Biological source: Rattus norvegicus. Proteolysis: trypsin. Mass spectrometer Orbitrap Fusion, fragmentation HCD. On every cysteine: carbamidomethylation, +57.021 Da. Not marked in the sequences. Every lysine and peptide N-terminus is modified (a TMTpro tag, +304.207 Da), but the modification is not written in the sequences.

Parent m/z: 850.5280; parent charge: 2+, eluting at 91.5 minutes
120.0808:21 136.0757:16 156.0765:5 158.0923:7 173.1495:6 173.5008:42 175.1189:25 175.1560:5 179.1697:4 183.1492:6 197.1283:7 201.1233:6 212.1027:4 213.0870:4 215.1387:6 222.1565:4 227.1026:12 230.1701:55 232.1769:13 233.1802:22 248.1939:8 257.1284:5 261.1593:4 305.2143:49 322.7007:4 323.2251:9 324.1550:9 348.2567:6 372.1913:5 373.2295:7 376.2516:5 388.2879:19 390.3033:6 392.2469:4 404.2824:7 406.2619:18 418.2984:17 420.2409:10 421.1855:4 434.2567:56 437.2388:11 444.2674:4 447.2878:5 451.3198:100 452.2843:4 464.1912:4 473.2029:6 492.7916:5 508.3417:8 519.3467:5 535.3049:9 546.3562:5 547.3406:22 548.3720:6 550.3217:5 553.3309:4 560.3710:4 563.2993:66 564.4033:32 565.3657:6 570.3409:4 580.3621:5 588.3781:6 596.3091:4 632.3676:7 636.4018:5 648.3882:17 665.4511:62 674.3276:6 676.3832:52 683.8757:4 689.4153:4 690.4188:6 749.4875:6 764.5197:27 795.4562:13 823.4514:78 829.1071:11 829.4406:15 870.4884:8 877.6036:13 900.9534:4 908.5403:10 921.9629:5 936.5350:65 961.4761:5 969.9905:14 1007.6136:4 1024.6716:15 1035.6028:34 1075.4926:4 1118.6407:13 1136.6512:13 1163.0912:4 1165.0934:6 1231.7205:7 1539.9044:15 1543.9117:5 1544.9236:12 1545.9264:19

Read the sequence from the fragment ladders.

For precursor m/z 850.5280 and charge 2+: neutral mass 1699.041 Da.

y series, C-terminal residue first, counted from water plus a proton (19.018):
y1 451.3198: +432.3020 = K(+304.21)
y2 564.4033: +113.0835 = L/I
y3 665.4511: +101.0478 = T
y4 764.5197: +99.0686 = V
y5 877.6036: +113.0839 = L/I
y6 1024.6716: +147.0680 = F
From the last y ion to the whole peptide (MH+): 675.38 = an unread stretch

b-ion ladder, read starting at the N-terminus, from a single proton (1.007):
b1 434.2567: +433.2494 = E with the terminal +304.21
b2 563.2993: +129.0426 = E
b3 676.3832: +113.0839 = L/I
b4 823.4514: +147.0682 = F
b5 936.5350: +113.0836 = L/I
b6 1035.6028: +99.0678 = V
b7 1136.6512: +101.0484 = T
MH+ minus water minus the last b ion: 545.39 = a gap that may be K(+304.21) + L/I (this step gives no order)

The peptide in the match is EEIFLVTLK, at 1699.042 Da by calculation. The ladders do not distinguish L from I.

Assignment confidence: very strong, 99%
Peak labels: 120.08 F immonium, 197.13 int TL-H2O, 201.12 int VT, 215.14 int TL, 261.16 int IF, 305.21 cleaved tag, 406.26 a1, 434.26 b1, 451.32 y1, 535.30 a2, 560.37 y7-H2O++, 563.30 b2, 564.40 y2, 648.39 a3, 665.45 y3, 676.38 b3, 764.52 y4, 795.46 a4, 823.45 b4, 877.60 y5, 908.54 a5, 936.54 b5, 1007.61 a6, 1024.67 y6, 1035.60 b6, 1118.64 b7-H2O, 1136.65 b7, 1231.72 b8-H2O